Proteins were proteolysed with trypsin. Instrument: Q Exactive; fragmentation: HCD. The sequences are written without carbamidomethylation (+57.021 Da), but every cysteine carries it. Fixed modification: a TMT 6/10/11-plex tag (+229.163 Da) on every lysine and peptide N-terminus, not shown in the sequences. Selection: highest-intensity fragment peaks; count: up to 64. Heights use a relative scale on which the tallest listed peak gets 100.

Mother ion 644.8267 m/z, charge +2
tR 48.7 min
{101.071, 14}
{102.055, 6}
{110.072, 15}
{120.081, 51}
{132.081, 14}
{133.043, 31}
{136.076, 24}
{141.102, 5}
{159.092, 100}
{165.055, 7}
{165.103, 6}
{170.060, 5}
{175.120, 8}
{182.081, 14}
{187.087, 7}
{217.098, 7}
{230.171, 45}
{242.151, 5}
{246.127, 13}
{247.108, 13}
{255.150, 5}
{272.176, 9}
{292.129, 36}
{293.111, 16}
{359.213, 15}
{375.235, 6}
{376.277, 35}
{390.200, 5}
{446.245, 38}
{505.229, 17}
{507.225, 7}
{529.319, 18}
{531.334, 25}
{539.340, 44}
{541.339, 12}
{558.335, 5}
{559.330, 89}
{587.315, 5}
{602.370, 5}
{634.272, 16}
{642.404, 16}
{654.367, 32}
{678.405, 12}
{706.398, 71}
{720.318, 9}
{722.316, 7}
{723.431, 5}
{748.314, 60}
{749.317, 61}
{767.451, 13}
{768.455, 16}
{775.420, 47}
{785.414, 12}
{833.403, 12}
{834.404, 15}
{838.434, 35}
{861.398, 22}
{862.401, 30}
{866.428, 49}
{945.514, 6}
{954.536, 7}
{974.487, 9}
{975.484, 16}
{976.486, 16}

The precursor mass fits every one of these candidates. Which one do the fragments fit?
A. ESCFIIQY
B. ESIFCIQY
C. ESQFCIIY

ESIFCIQY (B). b and y ions matched: 4 for A, 6 for B and 3 for C.

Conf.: 0.98
Interpreted peaks: 101.07: imm. Q; 102.06: imm. E; 120.08: imm. F; 133.04: imm. C(cam); 136.08: imm. Y; 182.08: y1; 230.17: tag ion; 292.13: y2-18; 293.11: y2-17; 359.21: b1; 446.25: b2; 531.33: a3; 559.33: b3; 678.41: a4; 706.40: b4; 838.43: a5; 866.43: b5